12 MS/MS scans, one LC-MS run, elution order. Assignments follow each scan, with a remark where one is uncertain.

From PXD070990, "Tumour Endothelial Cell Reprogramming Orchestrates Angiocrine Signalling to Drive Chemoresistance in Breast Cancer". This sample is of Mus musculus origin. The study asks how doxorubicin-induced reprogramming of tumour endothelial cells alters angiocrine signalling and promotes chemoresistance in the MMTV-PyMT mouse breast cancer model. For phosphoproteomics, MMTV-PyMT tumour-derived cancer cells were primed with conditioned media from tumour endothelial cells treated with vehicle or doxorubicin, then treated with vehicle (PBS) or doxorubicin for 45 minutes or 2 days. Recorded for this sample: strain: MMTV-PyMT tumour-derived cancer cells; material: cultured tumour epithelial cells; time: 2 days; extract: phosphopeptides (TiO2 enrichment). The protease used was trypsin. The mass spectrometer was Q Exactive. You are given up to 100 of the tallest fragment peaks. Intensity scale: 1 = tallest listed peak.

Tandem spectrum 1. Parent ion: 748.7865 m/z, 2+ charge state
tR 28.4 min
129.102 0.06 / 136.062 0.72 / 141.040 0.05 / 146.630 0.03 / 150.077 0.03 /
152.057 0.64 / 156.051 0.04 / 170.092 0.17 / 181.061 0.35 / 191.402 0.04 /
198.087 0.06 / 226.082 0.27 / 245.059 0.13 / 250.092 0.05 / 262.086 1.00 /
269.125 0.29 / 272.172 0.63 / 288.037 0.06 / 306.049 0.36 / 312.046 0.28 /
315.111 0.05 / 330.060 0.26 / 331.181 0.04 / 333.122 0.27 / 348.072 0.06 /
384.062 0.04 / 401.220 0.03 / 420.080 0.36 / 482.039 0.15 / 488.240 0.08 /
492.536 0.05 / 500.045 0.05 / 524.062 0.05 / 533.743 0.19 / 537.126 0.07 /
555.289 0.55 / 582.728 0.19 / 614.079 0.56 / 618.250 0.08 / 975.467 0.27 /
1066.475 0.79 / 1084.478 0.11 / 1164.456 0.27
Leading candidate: NM[+15.9949]APGAGC[+57.0215]S[+79.9663]PGEPR (90%)
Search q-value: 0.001 | Residues whose order the peaks leave open: N1-M2, P4-S9, P10-G11, P13-R14
Identified fragments: 262.086 b2, 1066.475 y11-H3PO4, 272.172 y2, 555.289 y5, 269.125 b3-CH4SO, 1164.456 y11, 333.122 b3, 582.728 y11²⁺, 533.743 y11-H3PO4²⁺, 245.059 b2-NH3, 618.250 y12²⁺, 198.087 b2-CH4SO, 315.111 b3-H2O, 401.220 y3

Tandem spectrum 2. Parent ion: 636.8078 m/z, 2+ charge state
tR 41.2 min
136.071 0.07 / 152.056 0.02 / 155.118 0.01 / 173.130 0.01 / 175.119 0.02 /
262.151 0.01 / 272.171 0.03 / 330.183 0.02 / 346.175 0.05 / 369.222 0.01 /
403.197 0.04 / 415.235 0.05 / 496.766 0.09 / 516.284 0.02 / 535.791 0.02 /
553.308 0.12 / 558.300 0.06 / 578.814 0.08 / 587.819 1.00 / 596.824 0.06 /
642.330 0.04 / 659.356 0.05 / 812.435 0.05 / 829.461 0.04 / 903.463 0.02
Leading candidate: S[+79.9663]LYGLGSSRPR (99%)
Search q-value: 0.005 | Residues whose order the peaks leave open: G4-L5, G6-R9
Identified fragments: 587.819 prec-H3PO4²⁺, 553.308 y10²⁺, 496.766 y9²⁺, 346.175 b3-H3PO4, 812.435 y8-NH3, 659.356 y6, 415.235 y8²⁺, 829.461 y8, 642.330 y6-NH3, 403.197 b4-H3PO4, 272.171 y2, 175.119 y1, 330.183 y6²⁺, 903.463 b9-H3PO4, 516.284 b5-H3PO4

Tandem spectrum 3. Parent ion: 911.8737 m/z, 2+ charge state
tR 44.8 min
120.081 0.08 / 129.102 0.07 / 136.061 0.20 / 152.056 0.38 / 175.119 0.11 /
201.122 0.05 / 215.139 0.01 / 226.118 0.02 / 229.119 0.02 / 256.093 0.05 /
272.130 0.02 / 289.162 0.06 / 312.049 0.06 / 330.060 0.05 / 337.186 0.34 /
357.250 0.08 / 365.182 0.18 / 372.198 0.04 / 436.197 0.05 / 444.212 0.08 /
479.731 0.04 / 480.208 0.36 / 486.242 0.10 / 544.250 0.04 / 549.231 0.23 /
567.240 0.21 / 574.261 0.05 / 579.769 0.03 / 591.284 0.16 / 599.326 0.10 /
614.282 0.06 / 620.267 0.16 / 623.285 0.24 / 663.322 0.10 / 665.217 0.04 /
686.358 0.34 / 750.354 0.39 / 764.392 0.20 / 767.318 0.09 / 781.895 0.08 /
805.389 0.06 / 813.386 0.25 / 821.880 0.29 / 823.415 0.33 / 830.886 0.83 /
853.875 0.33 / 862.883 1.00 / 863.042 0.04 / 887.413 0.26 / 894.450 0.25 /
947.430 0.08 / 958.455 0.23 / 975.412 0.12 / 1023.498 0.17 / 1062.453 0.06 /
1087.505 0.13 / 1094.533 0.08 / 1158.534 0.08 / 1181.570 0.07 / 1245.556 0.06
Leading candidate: [-17.0265]-QLS[+79.9663]ADSAEAHSLNM[+15.9949]NR (98%)
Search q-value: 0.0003 | Residues whose order the peaks leave open: Q1-D5, L12-N13
Identified fragments: 862.883 prec-H3PO4²⁺, 750.354 y6, 480.208 b5-H3PO4, 686.358 y6-CH4SO, 823.415 y7-CH4SO, 887.413 y7, 894.450 y8-CH4SO, 623.285 y11²⁺, 958.455 y8, 567.240 b6-H3PO4, 365.182 b4-H3PO4, 1023.498 y9-CH4SO, 591.284 y11-CH4SO²⁺, 975.412 b10-H3PO4, 175.119 y1, 663.322 y5, 486.242 y4-CH4SO, 599.326 y5-CH4SO, 767.318 b8-H3PO4, 1094.533 y10-CH4SO, 1158.534 y10, 1181.570 y11-CH4SO, 614.282 y11-H2O²⁺, 1245.556 y11, 1062.453 b11-H3PO4, 289.162 y2, 201.122 internal-SL, 436.197 y3, 479.731 y8²⁺, 665.217 b6, 544.250 y9²⁺, 372.198 y3-CH4SO, 579.769 y10²⁺

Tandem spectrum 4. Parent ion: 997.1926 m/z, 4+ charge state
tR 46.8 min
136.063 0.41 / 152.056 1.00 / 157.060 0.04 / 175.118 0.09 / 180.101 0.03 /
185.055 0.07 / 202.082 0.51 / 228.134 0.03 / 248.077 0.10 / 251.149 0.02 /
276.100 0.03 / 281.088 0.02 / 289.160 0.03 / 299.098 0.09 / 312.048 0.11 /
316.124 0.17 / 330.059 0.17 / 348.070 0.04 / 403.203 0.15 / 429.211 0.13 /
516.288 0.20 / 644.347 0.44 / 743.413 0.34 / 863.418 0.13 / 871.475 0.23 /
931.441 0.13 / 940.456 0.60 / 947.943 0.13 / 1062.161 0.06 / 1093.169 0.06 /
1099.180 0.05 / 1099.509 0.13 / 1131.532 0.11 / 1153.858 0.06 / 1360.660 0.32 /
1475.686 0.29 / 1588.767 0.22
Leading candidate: NSNLM[+15.9949]QANQTENHQLAES[+79.9663]PGHLDSC[+57.0215]ELQVQLNNR (85%); alternatively NSNLM[+15.9949]QANQT[+79.9663]ENHQLAESPGHLDSC[+57.0215]ELQVQLNNR (5%)
Residues whose order the peaks leave open: N1-S2, M5-S18, P19-G20, S24-L27
Identified fragments, assuming the first: 940.456 y16²⁺, 202.082 b2, 644.347 y5, 743.413 y6, 1360.660 y11, 1475.686 y12, 871.475 y7, 1588.767 y13, 516.288 y4, 316.124 b3, 403.203 y3, 931.441 y16-H2O²⁺, 429.211 b4, 863.418 y14²⁺, 175.118 y1, 299.098 b3-NH3, 185.055 b2-NH3, 276.100 internal-M[+15.9949]Q, 289.160 y2, 228.134 internal-NL, 251.149 internal-HL

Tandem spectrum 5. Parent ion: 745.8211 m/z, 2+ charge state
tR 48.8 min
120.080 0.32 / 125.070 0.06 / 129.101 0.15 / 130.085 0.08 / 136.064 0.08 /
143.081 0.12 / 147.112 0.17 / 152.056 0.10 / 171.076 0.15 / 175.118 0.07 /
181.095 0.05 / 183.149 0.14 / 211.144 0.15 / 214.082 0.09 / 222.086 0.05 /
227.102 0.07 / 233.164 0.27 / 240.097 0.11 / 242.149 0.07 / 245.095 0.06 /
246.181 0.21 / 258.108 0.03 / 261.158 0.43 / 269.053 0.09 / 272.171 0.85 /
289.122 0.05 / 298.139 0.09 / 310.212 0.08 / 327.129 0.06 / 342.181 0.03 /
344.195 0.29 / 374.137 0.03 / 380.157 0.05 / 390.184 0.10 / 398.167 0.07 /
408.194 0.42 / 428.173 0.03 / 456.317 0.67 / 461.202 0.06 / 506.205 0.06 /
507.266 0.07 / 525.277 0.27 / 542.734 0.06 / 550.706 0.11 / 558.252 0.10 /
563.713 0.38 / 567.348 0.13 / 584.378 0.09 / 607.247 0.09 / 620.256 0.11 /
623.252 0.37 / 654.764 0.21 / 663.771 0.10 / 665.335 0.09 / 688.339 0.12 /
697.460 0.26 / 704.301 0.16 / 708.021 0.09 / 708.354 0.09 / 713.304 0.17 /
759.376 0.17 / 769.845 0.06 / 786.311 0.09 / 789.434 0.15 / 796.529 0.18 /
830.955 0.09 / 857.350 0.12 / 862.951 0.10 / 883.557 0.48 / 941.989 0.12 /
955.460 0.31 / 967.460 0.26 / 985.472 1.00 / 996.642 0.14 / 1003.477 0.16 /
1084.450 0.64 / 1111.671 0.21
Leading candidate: FLM[+15.9949]PEAYPSS[+79.9663]PR (90%); alternatively FLM[+15.9949]PEAYPS[+79.9663]SPR (10%)
Residues whose order the peaks leave open: F1-L2, P4-E5, P8-S10
Identified fragments, assuming the first: 985.472 y9-H3PO4, 272.171 y2, 261.158 b2, 408.194 b3, 623.252 y5, 120.080 Imm-F, 344.195 b3-CH4SO, 233.164 a2, 525.277 y5-H3PO4, 759.376 y7-H3PO4, 857.350 y7, 688.339 y6-H3PO4, 663.771 y11-NH3²⁺, 558.252 internal-PEAYP, 390.184 b3-H2O, 786.311 y6, 298.139 internal-PEA, 175.118 y1, 461.202 internal-PEAY, 374.137 internal-M[+15.9949]PE

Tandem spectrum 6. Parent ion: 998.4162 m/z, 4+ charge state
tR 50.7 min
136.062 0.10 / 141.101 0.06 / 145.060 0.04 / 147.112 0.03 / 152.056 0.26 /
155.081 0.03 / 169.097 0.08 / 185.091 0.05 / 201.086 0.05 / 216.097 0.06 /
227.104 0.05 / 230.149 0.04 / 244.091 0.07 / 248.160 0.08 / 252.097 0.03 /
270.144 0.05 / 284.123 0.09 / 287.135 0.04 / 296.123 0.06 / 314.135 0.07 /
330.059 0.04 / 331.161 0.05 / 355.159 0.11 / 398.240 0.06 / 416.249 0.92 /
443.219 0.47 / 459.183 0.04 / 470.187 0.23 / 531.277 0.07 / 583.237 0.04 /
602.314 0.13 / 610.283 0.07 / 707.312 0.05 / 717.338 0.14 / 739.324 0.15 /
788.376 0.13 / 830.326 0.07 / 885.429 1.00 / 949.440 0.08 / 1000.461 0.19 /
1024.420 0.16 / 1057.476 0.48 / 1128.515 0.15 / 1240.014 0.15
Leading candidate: SPEQPAESDT[+79.9663]PS[+79.9663]ELELSGHGPAAEASGAAGDPADADPATK (35%); alternatively SPEQPAES[+79.9663]DTPS[+79.9663]ELELSGHGPAAEASGAAGDPADADPATK (15%); alternatively SPEQPAESDT[+79.9663]PSELELS[+79.9663]GHGPAAEASGAAGDPADADPATK (10%); alternatively SPEQPAES[+79.9663]DTPSELELS[+79.9663]GHGPAAEASGAAGDPADADPATK (5%)
Identified fragments, assuming the first: 885.429 y9, 416.249 y4, 1057.476 y11, 443.219 y9²⁺, 470.187 internal-PADAD, 1000.461 y10, 1024.420 b10-H3PO4, 1128.515 y12, 739.324 b7, 1240.014 b24-H3PO4²⁺, 717.338 y7, 602.314 y6, 788.376 y8, 355.159 internal-PEQ, 284.123 internal-DPA, 169.097 internal-PA, 248.160 y2, 244.091 internal-AGD, 531.277 y5, 314.135 b3, 610.283 b6, 296.123 b3-H2O, 141.101 internal-PA-CO, 398.240 y4-H2O, 216.097 internal-ASG, 270.144 internal-PAT, 185.091 b2, 227.104 internal-PE, 201.086 internal-AE, 287.135 internal-ASGA, 145.060 internal-SG, 230.149 y2-H2O, 147.112 y1, 155.081 internal-GP

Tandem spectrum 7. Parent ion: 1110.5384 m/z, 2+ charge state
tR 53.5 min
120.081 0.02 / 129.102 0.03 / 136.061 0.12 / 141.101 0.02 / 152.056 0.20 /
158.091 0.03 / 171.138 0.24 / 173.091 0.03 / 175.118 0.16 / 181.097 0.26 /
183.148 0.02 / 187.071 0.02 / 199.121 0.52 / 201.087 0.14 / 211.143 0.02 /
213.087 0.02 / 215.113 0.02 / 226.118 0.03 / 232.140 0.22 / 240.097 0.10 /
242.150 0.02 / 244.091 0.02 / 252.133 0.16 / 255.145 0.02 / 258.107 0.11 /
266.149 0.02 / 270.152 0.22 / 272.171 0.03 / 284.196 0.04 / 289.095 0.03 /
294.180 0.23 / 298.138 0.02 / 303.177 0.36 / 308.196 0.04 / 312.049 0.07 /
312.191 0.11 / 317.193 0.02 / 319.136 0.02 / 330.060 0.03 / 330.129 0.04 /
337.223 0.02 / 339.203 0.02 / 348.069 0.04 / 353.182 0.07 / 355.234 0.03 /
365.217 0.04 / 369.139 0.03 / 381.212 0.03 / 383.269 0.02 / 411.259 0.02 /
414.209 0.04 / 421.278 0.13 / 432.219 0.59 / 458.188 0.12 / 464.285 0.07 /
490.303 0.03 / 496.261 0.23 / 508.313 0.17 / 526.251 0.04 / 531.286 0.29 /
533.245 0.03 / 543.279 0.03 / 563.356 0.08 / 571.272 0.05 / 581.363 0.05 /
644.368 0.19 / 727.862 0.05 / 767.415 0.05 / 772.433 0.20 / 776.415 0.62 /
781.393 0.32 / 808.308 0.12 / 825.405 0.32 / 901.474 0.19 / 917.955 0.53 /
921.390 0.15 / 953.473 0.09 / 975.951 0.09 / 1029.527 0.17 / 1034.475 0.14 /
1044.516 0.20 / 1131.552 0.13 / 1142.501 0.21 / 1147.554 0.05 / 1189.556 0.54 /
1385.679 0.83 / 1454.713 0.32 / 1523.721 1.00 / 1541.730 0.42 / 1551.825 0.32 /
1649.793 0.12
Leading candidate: VVAPTISS[+79.9663]PVC[+57.0215]QEQLVEAGR (98%)
Residues whose order the peaks leave open: V1-A3, P4-I6, S7-S8, P9-V10
Identified fragments: 1385.679 y12, 432.219 y4, 1189.556 y10, 1541.730 y14-H3PO4, 303.177 y3, 1454.713 y13-H3PO4, 531.286 y5, 294.180 internal-PTI-H2O, 232.140 y2, 772.433 y7, 901.474 y8, 644.368 y6, 1029.527 y9, 175.118 y1, 258.107 internal-EAG, 312.191 internal-PTI, 240.097 internal-EAG-H2O, 975.951 y17²⁺, 563.356 b6-H2O, 581.363 b6, 414.209 y4-H2O, 158.091 y1-NH3, 215.113 y2-NH3

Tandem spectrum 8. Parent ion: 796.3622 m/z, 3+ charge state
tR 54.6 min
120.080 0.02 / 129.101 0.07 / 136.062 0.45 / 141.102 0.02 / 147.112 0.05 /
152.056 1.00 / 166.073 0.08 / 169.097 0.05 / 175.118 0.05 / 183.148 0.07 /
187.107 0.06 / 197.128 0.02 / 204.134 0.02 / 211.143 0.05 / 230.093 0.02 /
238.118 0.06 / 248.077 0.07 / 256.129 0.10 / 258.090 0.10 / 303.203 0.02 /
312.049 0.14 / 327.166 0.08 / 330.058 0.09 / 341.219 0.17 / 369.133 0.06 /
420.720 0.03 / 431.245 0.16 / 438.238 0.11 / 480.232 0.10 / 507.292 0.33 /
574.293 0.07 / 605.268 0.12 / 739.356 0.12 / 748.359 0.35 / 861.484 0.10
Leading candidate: VSS[+79.9663]APIPC[+57.0215]PSPSPAPSAVPS[+79.9663]PPK (30%); alternatively VSSAPIPC[+57.0215]PS[+79.9663]PSPAPSAVPS[+79.9663]PPK (25%); alternatively VSSAPIPC[+57.0215]PSPS[+79.9663]PAPSAVPS[+79.9663]PPK (25%); alternatively VS[+79.9663]SAPIPC[+57.0215]PSPSPAPSAVPS[+79.9663]PPK (5%)
Identified fragments, assuming the first: 748.359 y15²⁺, 507.292 y5-H3PO4, 341.219 y3, 431.245 y9-H3PO4²⁺, 605.268 y5, 739.356 y15-H2O²⁺, 258.090 internal-PC[+57.0215], 256.129 b3-H3PO4, 861.484 y9-H3PO4, 480.232 y9²⁺, 327.166 b4-H3PO4, 183.148 internal-PI-CO, 129.101 y1-H2O, 187.107 b2, 169.097 b2-H2O, 211.143 internal-PI, 147.112 y1, 197.128 internal-VP, 230.093 internal-PC[+57.0215]-CO

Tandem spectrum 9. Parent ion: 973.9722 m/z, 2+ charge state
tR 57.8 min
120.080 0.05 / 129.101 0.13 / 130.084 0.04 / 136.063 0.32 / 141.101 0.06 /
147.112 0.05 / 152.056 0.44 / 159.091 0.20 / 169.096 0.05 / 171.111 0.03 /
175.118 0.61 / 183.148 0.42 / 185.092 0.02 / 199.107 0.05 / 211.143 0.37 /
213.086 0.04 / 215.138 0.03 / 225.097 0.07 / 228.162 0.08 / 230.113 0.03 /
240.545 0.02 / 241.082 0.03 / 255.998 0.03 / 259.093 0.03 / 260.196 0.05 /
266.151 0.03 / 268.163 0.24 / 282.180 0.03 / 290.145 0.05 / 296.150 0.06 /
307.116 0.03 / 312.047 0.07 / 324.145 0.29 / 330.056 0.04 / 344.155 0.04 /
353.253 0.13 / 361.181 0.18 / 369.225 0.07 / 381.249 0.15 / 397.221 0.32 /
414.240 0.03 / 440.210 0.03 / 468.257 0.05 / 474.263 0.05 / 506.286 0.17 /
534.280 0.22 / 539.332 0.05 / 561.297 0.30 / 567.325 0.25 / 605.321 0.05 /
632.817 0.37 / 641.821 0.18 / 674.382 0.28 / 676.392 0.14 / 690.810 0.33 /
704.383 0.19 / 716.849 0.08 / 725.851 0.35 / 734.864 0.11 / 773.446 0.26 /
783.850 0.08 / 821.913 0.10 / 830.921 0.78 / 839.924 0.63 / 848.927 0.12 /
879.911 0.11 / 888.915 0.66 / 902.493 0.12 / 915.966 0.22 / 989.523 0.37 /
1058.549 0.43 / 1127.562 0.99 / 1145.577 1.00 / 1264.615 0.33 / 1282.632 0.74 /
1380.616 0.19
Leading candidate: VAPLWHSS[+79.9663]SEVLSLADR (95%)
Residues whose order the peaks leave open: V1-A2, S7-S8
Identified fragments: 1145.577 y11-H3PO4, 1282.632 y12-H3PO4, 888.915 y15²⁺, 839.924 y15-H3PO4²⁺, 175.118 y1, 1058.549 y10-H3PO4, 183.148 internal-PL-CO, 211.143 internal-PL, 989.523 y9, 690.810 y12²⁺, 397.221 internal-PLW, 561.297 y5, 324.145 internal-WH, 674.382 y6, 773.446 y7, 567.325 b5, 268.163 b3, 534.280 internal-PLWH, 159.091 Imm-W, 1380.616 y12, 704.383 b6, 361.181 y3, 641.821 y12-H3PO4²⁺, 381.249 b4, 676.392 a6, 353.253 a4, 902.493 y8, 879.911 y15-H2O²⁺, 734.864 y13-H3PO4²⁺, 783.850 y13²⁺, 225.097 internal-HS, 296.150 internal-WH-CO, 141.101 internal-AP-CO, 290.145 y2, 169.096 internal-AP, 539.332 a5, 468.257 internal-APLW, 474.263 y4, 344.155 y3-NH3, 171.111 b2, 282.180 internal-APL

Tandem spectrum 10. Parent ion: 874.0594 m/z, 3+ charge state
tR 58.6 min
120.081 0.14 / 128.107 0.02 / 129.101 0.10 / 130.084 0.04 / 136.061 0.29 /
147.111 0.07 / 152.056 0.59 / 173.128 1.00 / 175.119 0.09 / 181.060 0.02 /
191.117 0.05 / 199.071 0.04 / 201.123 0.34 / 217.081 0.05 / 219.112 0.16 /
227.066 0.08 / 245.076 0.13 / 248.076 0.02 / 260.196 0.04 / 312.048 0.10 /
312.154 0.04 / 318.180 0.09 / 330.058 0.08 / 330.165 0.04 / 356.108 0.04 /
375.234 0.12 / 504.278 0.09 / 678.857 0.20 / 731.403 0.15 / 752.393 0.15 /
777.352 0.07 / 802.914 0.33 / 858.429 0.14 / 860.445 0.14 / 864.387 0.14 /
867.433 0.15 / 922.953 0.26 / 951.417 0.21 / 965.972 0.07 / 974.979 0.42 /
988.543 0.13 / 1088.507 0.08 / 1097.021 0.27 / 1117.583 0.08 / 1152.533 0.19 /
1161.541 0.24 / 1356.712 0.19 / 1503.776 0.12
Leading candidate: SLEDESQETFGS[+79.9663]LEKENLESLR (99%)
Residues whose order the peaks leave open: S1-L2, D4-L13, N17-L18, S20-L21
Identified fragments: 173.128 a2, 974.979 y17-H3PO4²⁺, 201.123 b2, 802.914 y14-H3PO4²⁺, 1097.021 y19-H3PO4²⁺, 1161.541 y20-H3PO4²⁺, 678.857 y12-H3PO4²⁺, 1356.712 y12-H3PO4, 731.403 y6, 752.393 y13-H3PO4²⁺, 867.433 y15-H3PO4²⁺, 860.445 y7, 120.081 Imm-F, 988.543 y8, 245.076 internal-ED, 1503.776 y13-H3PO4, 375.234 y3, 175.119 y1, 504.278 y4, 227.066 internal-ED-H2O, 1117.583 y9, 217.081 internal-ES, 312.154 b3-H2O, 330.165 b3, 199.071 internal-ES-H2O

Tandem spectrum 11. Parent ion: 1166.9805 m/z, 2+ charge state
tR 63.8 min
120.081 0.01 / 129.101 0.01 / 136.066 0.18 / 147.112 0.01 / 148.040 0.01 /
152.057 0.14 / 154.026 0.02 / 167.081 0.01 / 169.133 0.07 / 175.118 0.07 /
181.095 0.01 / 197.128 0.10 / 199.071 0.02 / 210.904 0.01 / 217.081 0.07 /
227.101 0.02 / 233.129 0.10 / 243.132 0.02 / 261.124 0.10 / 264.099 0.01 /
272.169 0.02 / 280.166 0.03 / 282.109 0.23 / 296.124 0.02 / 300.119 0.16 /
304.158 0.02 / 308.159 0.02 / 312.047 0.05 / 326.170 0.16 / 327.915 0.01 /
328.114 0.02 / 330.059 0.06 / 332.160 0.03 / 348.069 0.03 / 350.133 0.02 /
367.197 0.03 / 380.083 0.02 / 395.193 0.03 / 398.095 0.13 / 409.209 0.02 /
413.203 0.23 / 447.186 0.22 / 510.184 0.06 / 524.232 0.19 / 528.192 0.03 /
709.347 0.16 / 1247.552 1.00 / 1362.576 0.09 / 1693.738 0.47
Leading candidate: DTT[+79.9663]LEPYADPYYDYEIER (95%)
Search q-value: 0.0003 | Residues whose order the peaks leave open: D1-T2, L4-E5, P6-A8, P10-D13, Y14-I16
Identified fragments: 1247.552 y9, 1693.738 y13, 413.203 b4-H3PO4, 447.186 internal-PYAD, 300.119 b3-H3PO4, 709.347 y5, 398.095 b3, 261.124 internal-PY, 233.129 internal-PY-CO, 1362.576 y10, 217.081 b2, 175.118 y1, 332.160 internal-PYA, 304.158 y2, 350.133 internal-YAD, 380.083 b3-H2O, 227.101 internal-EP, 243.132 internal-LE, 199.071 b2-H2O

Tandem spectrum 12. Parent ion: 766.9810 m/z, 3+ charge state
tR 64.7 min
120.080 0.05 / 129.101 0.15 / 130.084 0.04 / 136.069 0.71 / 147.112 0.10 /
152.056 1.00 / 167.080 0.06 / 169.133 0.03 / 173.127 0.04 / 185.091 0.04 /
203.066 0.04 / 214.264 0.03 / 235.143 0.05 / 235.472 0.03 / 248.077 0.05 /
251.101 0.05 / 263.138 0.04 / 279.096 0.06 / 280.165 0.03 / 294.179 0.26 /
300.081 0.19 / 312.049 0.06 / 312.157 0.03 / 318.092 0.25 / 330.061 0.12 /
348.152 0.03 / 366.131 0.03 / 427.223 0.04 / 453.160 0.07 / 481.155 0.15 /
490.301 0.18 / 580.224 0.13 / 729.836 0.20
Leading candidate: DSDYVYPSLES[+79.9663]DEDNPVFK (60%); alternatively DSDYVYPS[+79.9663]LESDEDNPVFK (25%)
Identified fragments, assuming the first: 294.179 y2, 318.092 b3, 729.836 y13-H3PO4²⁺, 300.081 b3-H2O, 490.301 y4, 129.101 y1-H2O, 481.155 b4, 580.224 b5, 147.112 y1, 453.160 a4, 120.080 Imm-F, 130.084 y1-NH3, 203.066 b2, 348.152 internal-YPS, 366.131 internal-SDY